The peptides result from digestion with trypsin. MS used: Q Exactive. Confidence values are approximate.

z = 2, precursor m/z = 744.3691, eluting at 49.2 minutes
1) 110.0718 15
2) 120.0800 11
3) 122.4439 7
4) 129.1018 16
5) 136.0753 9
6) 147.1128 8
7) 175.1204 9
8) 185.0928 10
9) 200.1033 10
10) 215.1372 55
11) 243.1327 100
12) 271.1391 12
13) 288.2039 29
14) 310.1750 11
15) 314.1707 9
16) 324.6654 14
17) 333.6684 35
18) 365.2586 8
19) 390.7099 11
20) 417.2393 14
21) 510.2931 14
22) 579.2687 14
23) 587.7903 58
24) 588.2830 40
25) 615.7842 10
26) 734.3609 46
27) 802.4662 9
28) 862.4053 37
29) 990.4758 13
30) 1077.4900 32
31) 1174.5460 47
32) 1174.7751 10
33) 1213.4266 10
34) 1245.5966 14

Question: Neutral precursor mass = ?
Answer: It is 1486.724 Da, since (m/z − 1.00728) × 2 gives that value.

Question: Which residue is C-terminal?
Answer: R = arginine.

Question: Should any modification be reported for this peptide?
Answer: No modifications to list.

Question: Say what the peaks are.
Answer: 175.12 (y1); 288.20 (y2); 417.24 (y3); 734.36 (y5); 862.41 (y6); 990.48 (y7); 1077.49 (y8); 1174.55 (y9); 587.79 (y9 2+); 1245.60 (y10); 243.13 (b2); 314.17 (b3); 579.27 (y9-NH3 2+); 215.14 (a2); 185.09 (PS internal)

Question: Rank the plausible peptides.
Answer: LEAPSQQWMELR
How sure: very high
Could also be: none